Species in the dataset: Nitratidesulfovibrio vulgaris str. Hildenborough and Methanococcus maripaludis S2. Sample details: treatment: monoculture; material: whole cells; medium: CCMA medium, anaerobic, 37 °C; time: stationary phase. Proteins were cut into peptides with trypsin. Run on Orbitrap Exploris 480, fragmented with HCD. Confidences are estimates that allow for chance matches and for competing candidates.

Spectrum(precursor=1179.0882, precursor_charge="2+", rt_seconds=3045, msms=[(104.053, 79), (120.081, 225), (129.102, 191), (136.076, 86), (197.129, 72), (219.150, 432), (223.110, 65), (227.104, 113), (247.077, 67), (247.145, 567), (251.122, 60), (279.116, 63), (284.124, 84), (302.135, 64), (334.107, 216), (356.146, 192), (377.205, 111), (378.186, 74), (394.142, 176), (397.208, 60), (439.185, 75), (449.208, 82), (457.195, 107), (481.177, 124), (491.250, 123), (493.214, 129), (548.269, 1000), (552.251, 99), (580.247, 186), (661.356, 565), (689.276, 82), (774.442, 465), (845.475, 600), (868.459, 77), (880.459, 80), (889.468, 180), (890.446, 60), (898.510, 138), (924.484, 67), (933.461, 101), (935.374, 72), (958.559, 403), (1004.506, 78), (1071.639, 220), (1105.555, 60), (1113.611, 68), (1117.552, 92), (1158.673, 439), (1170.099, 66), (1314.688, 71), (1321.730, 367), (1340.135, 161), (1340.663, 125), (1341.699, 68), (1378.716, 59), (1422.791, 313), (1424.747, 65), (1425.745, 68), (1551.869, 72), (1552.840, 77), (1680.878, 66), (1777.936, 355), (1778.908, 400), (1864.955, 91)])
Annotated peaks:
y3 377.205
y4 491.250
y5 548.269
y6 661.356
y7 774.442
y8 845.475
y9 958.559
y10 1071.639
y11 1158.673
y12 1321.730
y13 1422.791
y15 1680.878
y16 1777.936
y16++ 889.468
y17 1864.955
b2 247.145
b3 378.186
b4 493.214
b5 580.247
b8 935.374
y1-H2O 129.102
y16-H2O++ 880.459
y17-NH3++ 924.484
a2 219.150
a5 552.251
internal PE 227.104
internal MD 247.077
internal FM-CO 251.122
internal FM 279.116
internal MDS 334.107
internal PEE 356.146
internal FMD 394.142
internal PEET 457.195
internal FMDS 481.177
M immonium 104.053
F immonium 120.081
Y immonium 136.076
Proposed peptides:
1. VFMDSPEETYSLLALIGNTEK, 0.99
Modifications: none; Monoisotopic mass: 2356.1508 Da; Precursor error: +4.7 ppm; Explained intensity: 78%; Bond coverage: 16 of 20; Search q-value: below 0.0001; From protein: Fructose-1,6-bisphosphate aldolase/phosphatase (fbp, Q6M0F4); Measured neutral mass: 2356.162 Da